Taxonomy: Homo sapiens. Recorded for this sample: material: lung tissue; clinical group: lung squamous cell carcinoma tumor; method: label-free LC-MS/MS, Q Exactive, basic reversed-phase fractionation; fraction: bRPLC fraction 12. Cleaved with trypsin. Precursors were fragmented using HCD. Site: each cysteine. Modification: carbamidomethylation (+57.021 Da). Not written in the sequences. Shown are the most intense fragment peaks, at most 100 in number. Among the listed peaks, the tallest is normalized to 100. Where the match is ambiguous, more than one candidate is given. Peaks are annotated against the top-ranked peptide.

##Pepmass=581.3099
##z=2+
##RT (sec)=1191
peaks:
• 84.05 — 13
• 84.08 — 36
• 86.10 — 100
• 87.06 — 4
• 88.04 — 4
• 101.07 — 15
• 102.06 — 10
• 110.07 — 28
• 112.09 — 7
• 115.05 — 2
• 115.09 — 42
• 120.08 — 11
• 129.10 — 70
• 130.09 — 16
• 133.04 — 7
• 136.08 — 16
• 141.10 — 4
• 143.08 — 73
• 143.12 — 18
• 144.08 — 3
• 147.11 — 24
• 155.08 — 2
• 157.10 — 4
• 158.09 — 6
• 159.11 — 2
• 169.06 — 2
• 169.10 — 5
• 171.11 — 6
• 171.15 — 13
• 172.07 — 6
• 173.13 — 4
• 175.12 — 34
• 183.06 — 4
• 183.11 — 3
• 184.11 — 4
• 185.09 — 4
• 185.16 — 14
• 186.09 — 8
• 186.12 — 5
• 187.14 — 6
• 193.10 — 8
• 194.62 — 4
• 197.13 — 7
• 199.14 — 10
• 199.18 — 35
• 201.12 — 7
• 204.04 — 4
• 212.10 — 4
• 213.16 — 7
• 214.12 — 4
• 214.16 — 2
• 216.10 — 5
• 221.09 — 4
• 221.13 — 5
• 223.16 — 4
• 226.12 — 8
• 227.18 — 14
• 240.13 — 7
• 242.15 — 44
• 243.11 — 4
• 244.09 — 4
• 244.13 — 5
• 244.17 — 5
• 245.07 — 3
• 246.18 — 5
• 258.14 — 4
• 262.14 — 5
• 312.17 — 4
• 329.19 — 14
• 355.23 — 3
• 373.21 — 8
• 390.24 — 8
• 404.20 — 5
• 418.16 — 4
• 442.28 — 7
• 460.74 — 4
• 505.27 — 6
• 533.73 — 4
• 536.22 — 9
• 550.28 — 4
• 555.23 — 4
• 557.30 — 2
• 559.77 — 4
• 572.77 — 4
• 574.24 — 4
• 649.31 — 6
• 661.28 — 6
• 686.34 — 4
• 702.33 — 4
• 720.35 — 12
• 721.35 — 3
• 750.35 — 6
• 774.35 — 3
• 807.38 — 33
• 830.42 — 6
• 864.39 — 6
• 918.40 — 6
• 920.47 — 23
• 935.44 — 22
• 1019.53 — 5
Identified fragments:
* 147.11 = y1 +K
* 262.14 = y2 +D
* 390.24 = y3 +K
* 505.27 = y4 +D
* 720.35 = y6 +SQ
* 807.38 = y7 +S
* 404.20 = y7++
* 920.47 = y8 +L
* 460.74 = y8++
* 1019.53 = y9 +V
* 143.08 = b1 +(+43.01)-V
* 242.15 = b2 +V
* 355.23 = b3 +L
* 129.10 = y1-H2O
* 130.09 = y1-NH3
* 244.13 = y2-H2O
* 373.21 = y3-NH3
* 115.09 = a1
* 214.16 = a2
* 418.16 = SSQD internal
* 84.05 = Imm-Q-NH3
* 84.08 = Imm-K-NH3
* 86.10 = Imm-L/I
* 88.04 = Imm-D
* 101.07 = Imm-Q
Peptide matches:
1. (+43.01)-VVLSSQDKDK | 0.99
Share of listed intensity explained: 52% | Cleavages seen: 8 of 9